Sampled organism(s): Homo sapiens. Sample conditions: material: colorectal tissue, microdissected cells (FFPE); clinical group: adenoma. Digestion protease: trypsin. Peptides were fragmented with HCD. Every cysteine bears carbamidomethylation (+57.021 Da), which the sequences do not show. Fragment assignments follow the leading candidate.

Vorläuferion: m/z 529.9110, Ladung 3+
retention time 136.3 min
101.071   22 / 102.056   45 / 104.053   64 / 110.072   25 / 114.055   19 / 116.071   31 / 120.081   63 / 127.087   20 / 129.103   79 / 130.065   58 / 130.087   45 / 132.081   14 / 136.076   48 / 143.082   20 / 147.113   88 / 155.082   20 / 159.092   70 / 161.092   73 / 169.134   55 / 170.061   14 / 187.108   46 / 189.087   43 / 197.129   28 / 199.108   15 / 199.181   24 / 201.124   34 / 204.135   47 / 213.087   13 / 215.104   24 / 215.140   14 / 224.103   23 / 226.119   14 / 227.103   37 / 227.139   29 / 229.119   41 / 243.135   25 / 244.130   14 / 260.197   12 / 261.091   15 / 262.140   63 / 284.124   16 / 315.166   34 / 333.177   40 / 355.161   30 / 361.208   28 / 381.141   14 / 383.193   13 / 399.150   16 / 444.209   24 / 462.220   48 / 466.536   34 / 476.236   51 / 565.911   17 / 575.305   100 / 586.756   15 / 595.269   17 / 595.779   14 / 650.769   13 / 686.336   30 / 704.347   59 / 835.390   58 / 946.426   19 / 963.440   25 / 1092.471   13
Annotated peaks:
ion	m/z
imm(Q)	101.07
imm(E)	102.06
imm(M)	104.05
b1	114.06
y1-H2O	129.10
y1-NH3	130.09
y1	147.11
y2-NH3	187.11
y2	204.14
b2	227.14
int. GPE	284.12
y3-H2O	315.17
y3	333.18
int. PEQ	355.16
int. LDGP	383.19
int. DGPE	399.15
y4-H2O	444.21
y4	462.22
y5	575.31
y10-NH3++	586.76
y10++	595.27
y6-H2O	686.34
y6	704.35
y7	835.39
y8-NH3	946.43
y8	963.44
First choice: (ac)-ALDGPEQMELEEGK
Confidence in the match: very high
Alternatives: -
Modifications: acetylation on the N-terminus | Matched intensity: 47% | Protein: 26S proteasome regulatory subunit 8 (PSMC5, P62195) | Taxon: Homo sapiens | Neutral mass: 1586.711 Da | Order taken from the database: D3-G4, P5-E6